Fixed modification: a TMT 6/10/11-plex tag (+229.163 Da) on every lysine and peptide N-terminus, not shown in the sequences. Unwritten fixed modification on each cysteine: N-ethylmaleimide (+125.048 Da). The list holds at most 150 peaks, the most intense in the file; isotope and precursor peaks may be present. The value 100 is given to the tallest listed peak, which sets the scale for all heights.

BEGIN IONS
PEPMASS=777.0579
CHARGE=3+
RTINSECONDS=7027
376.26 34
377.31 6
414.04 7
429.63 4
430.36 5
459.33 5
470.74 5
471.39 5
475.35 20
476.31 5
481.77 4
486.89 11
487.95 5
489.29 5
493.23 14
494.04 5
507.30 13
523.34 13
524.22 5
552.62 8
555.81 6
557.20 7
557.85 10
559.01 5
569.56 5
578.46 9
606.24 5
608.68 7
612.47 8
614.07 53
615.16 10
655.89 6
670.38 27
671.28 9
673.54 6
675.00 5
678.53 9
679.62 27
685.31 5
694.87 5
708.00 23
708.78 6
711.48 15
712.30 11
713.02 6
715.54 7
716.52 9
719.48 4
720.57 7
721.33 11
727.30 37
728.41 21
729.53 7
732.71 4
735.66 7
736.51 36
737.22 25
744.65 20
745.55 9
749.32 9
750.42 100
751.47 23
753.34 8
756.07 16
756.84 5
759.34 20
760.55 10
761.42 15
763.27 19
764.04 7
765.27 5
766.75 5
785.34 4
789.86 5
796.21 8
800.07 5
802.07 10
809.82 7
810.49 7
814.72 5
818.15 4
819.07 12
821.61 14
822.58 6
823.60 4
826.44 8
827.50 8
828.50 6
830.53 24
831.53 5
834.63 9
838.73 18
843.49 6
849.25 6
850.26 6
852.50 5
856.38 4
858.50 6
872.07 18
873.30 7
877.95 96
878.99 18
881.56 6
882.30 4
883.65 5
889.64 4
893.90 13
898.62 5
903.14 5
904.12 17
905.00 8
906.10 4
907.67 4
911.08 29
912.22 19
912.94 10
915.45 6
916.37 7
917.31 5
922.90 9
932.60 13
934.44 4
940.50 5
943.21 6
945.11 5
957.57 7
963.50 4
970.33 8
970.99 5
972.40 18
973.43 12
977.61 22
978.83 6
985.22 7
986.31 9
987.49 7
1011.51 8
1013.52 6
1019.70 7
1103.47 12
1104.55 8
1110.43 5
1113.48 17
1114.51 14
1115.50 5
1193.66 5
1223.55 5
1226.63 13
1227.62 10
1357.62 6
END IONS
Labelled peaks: 376.26 y1 | 377.31 y1 M+1 | 486.89 y7^2 | 523.34 y2 | 524.22 y2 M+1 | 614.07 b8^2 | 670.38 y3 or b9-H2O^2 | 679.62 b9^2 | 708.00 b10^2 | 727.30 y4 | 728.41 y4 M+1 | 736.51 b11^2 | 802.07 b12^2 | 830.53 b13^2 | 904.12 b14^2 | 915.45 y6 | 972.40 y7 | 973.43 y7 M+1 | 977.61 b15^2 | 1103.47 y8 | 1104.55 y8 M+1 | 1113.48 b7 | 1114.51 b7 M+1 | 1226.63 b8 | 1227.62 b8 M+1 | 1357.62 b9
Top hit: VADECIQIMGGMGFM(+15.99)K (0.85); else other (0.15)
Modified residues: oxidation on M15 | Calculated monoisotopic mass: 2328.1392 Da | Bond coverage: 9 of 15 | From protein: Very long-chain specific acyl-CoA dehydrogenase, mitochondrial (Acadvl, P50544) | Species: Mus musculus | Observed mass: 2328.152 Da | Order not shown by the fragments: V1-Q7

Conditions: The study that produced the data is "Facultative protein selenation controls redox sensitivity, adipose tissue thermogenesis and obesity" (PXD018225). The sample is from Mus musculus. Digestion of the proteins employed trypsin. Spectra from LTQ Orbitrap Velos, fragmentation method CID. The fragment scans are low resolution (about ±0.5 m/z).